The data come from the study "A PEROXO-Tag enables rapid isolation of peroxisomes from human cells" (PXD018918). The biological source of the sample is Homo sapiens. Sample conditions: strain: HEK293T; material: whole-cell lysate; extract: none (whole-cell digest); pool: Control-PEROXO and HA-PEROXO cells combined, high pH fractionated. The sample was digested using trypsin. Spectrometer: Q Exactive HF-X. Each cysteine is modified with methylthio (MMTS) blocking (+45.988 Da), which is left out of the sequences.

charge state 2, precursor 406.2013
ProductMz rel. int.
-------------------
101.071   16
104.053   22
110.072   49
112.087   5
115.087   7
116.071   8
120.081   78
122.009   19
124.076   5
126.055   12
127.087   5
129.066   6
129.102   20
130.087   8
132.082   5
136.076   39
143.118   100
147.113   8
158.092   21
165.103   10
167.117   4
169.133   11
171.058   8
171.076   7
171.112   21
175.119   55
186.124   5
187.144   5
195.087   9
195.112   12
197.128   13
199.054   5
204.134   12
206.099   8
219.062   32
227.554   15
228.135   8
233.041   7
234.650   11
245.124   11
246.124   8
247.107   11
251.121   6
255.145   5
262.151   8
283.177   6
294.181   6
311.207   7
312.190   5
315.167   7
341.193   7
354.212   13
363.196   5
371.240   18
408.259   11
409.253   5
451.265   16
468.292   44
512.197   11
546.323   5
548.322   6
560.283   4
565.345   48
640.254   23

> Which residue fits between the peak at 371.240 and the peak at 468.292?
Taking the difference yields 97.052, in agreement with proline (P), residue mass 97.053.

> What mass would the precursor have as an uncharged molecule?
Applying (m/z − 1.00728) × 2 yields 810.388 Da.

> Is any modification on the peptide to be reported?
No reportable modification.

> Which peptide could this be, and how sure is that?
CPPPPVR
Posterior probability: 90%

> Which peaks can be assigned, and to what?
mz,ion
175.12,y1
371.24,y3
468.29,y4
234.65,y4^2
565.35,y5
283.18,y5^2
158.09,y1-NH3
354.21,y3-NH3
451.27,y4-NH3
548.32,y5-NH3
122.01,a1
219.06,a2
294.18,internal PPV
112.09,imm R-NH3

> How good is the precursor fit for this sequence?
The calculated value is m/z 406.2013, and the resulting error is 0.0 ppm.

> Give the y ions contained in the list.
y1, y3, y4 and y5.